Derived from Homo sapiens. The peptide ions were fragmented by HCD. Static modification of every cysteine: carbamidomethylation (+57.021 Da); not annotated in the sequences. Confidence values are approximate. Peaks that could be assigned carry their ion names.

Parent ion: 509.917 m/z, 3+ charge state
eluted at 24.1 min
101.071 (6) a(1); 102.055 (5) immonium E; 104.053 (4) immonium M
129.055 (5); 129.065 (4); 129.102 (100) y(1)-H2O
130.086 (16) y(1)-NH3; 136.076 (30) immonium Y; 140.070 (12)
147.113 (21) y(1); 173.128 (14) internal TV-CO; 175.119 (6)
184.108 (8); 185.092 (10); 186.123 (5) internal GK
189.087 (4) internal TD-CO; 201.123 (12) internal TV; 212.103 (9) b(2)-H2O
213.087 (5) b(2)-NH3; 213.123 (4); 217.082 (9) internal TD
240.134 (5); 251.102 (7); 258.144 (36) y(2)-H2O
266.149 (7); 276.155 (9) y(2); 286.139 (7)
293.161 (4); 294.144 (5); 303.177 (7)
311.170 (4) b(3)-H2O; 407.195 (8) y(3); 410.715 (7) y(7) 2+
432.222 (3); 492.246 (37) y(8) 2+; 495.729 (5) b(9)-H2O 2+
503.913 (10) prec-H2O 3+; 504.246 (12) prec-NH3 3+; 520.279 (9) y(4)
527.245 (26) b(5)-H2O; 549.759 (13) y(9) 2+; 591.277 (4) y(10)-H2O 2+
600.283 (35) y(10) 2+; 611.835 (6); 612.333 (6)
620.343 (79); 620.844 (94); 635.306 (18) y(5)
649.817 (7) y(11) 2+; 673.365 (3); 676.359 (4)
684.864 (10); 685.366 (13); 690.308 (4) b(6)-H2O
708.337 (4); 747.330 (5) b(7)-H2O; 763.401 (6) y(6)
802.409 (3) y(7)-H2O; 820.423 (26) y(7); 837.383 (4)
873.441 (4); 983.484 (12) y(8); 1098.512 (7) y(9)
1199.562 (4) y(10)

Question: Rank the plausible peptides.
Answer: {"QTVTDYGKDLMEK": 0.99}

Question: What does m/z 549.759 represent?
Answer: Assignment for m/z 549.759: y(9) 2+, i.e. the last 9 residues (DYGKDLMEK), charge 2+.

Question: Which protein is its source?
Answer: Apolipoprotein A-II (APOA2, P02652), residues 39 to 51.

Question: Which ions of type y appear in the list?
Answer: y1, y2, y3, y4, y5, y6, y7, y8, y9, y10 and y11.